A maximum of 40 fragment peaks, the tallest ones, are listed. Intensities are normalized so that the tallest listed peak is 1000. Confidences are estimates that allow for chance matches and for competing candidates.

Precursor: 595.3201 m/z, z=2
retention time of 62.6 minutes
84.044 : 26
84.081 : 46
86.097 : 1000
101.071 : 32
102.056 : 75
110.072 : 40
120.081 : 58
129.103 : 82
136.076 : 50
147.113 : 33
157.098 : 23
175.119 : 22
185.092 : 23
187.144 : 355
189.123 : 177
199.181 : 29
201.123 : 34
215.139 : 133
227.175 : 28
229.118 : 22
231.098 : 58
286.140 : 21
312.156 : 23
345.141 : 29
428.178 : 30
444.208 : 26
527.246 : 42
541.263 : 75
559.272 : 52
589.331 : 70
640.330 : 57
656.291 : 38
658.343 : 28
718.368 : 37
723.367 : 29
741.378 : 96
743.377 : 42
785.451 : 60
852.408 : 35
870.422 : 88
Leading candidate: TIASGQ(deam)VTEILG
Posterior probability: 0.75
Assigned peaks:
84.044 : 26 "imm(E-H2O)"
84.081 : 46 "?"
86.097 : 1000 "imm(L/I)"
101.071 : 32 "?"
102.056 : 75 "imm(E)"
110.072 : 40 "?"
120.081 : 58 "?"
129.103 : 82 "?"
136.076 : 50 "?"
147.113 : 33 "?"
157.098 : 23 "?"
175.119 : 22 "?"
185.092 : 23 "?"
187.144 : 355 "a2"
189.123 : 177 "y2"
199.181 : 29 "internal IL-CO"
201.123 : 34 "internal VT"
215.139 : 133 "b2"
227.175 : 28 "internal IL"
229.118 : 22 "internal Q(deam)V"
231.098 : 58 "internal TE"
286.140 : 21 "internal GQ(deam)V"
312.156 : 23 "?"
345.141 : 29 "internal ASGQ(deam)"
428.178 : 30 "?"
444.208 : 26 "?"
527.246 : 42 "?"
541.263 : 75 "b6-H2O"
559.272 : 52 "b6"
589.331 : 70 "?"
640.330 : 57 "b7-H2O"
656.291 : 38 "?"
658.343 : 28 "b7"
718.368 : 37 "?"
723.367 : 29 "?"
741.378 : 96 "b8-H2O"
743.377 : 42 "y7-NH3"
785.451 : 60 "?"
852.408 : 35 "?"
870.422 : 88 "b9-H2O"

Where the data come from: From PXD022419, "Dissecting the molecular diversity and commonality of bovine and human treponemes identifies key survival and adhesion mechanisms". Sample conditions: organism: Treponema phagedenis; material: cell pellet. Protease: trypsin. Spectra from Q Exactive.